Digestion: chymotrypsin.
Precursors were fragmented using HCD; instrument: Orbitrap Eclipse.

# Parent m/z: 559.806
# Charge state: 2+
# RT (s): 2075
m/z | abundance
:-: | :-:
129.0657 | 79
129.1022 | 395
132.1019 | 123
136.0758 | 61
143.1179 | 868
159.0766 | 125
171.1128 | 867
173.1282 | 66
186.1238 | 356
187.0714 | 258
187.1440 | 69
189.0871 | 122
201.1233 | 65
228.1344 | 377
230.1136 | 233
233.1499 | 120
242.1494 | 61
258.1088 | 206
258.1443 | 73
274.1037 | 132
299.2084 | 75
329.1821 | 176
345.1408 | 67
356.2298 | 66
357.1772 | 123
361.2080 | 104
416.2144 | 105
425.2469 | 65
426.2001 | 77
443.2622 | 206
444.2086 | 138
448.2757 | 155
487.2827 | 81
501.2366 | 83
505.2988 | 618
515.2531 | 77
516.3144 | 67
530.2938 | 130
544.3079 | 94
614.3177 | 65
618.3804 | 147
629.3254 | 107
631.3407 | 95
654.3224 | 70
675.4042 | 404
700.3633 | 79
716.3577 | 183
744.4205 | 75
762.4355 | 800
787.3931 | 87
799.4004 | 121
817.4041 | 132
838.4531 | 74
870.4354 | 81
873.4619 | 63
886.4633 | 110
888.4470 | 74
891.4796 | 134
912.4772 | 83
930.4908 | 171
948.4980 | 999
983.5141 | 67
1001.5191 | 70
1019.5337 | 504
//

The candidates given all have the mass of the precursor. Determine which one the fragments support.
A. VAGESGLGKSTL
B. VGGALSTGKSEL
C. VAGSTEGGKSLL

Final answer: A, VAGESGLGKSTL. Compare the matched b and y ions: 16 for A, 2 for B and 8 for C.

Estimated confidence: confident
Fragment ions: int. AG (129.07), y1 (132.10), a2 (143.12), int. GE-CO (159.08), b2 (171.11), int. GK (186.12), int. GE (187.07), int. ST (189.09), b3 (228.13), y2 (233.15), int. AGE (258.11), int. SGL (258.14), int. GES (274.10), int. LGK (299.21), a4 (329.18), int. AGES (345.14), int. GLGK (356.23), b4 (357.18), a5 (416.21), b5-H2O (426.20), b5 (444.21), y4 (448.28), y5-H2O (487.28), y5 (505.30), b7 (614.32), y6 (618.38), y7 (675.40), y8-H2O (744.42), y8 (762.44), y9-H2O (873.46), b10 (886.46), y9 (891.48), y10-H2O (930.49), y10 (948.50), y11-H2O (1001.52), y11 (1019.53)